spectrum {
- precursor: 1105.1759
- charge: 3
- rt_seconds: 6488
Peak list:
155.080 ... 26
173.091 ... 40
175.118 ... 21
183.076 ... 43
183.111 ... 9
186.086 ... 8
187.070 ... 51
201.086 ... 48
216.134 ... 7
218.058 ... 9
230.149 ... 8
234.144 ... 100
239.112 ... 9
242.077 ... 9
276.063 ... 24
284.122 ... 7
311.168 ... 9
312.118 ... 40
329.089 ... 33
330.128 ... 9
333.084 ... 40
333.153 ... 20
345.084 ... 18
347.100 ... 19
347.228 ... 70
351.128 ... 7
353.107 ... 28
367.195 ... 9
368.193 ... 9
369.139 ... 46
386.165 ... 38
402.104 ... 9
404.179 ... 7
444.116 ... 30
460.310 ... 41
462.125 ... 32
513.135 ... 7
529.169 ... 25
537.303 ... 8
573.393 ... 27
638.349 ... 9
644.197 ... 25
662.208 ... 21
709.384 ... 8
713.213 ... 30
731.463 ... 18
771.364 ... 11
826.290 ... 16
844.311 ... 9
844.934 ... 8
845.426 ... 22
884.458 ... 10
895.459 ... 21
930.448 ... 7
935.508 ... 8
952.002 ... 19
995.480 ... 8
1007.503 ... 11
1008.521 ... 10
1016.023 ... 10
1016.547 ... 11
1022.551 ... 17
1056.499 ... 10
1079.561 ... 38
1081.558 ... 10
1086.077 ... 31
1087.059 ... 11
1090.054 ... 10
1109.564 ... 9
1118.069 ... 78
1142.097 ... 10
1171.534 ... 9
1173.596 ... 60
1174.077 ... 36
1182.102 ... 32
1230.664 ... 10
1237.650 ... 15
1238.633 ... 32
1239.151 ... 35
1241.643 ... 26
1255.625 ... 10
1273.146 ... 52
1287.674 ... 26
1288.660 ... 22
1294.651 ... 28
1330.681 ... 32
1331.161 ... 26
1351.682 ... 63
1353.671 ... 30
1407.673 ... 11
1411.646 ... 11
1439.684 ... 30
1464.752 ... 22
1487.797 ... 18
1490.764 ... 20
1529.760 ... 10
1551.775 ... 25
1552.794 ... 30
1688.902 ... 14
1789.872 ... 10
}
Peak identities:
y2: 234.144
y3: 347.228
y4: 460.310
y5: 573.393
y7: 731.463
y10: 1022.551
y11: 1079.561
y13: 1237.650
y14: 1294.651
y15: 1351.682
y16: 1464.752
y18++: 844.934
b2: 201.086
b3: 330.128
y2-H2O: 216.134
b2-H2O: 183.076
b3-H2O: 312.118
a2: 173.091
internal-GAG: 186.086
internal-QGF: 333.153
Rank 1: EAESC[Carbamidomethyl]DC[Carbamidomethyl]LQGFQISHSLGGGTGAGM[Dioxidation]GTLLISK
Conf.: low
Neutral mass: 3312.506 Da

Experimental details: Digest: trypsin. The mass spectrometer used for acquisition was Q Exactive.